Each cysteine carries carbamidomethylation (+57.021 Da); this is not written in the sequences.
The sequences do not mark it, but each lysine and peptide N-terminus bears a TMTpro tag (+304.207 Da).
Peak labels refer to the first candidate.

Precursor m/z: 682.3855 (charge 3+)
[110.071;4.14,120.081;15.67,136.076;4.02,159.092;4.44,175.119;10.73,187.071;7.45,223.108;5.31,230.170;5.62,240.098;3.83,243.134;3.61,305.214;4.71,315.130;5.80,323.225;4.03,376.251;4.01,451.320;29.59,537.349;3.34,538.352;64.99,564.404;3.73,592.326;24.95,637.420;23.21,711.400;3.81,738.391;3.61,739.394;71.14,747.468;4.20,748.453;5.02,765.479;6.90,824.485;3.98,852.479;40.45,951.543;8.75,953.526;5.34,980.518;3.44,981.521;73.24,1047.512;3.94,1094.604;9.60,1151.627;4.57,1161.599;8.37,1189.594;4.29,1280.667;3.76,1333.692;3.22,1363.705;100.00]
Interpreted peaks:
- 120.081: imm. F
- 187.071: int GE
- 243.134: int IE
- 305.214: whole tag
- 315.130: int GEQ
- 376.251: b1
- 451.320: y1
- 538.352: y2
- 592.326: b3
- 637.420: y3
- 711.400: a4
- 739.394: b4
- 747.468: y4-H2O
- 748.453: y4-NH3
- 765.479: y4
- 824.485: a5
- 852.479: b5
- 951.543: y6
- 953.526: a6
- 981.521: b6
- 1094.604: b7
- 1151.627: b8
- 1280.667: b9
Peptide: ATDFIEIGEQVSK [confident, 99%]
Modifications: only the fixed ones | Chemical formula: C79[13C]14H151N17[15N]4O29 | Theoretical neutral mass: 2044.1338 Da | Precursor mass error: +0.4 ppm | Matched intensity: 71% | Bond coverage: 11 of 12 | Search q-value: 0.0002 | Neutral mass: 2044.135 Da | Order not fixed by the main ion series: T2-D3

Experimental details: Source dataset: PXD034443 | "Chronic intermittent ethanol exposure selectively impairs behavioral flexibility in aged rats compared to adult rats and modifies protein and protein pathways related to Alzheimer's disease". The specimen is from Rattus norvegicus. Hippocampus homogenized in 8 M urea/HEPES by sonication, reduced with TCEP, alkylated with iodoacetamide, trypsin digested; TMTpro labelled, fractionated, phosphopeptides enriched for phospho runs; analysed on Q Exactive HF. Protease: trypsin. Acquired on Q Exactive HF.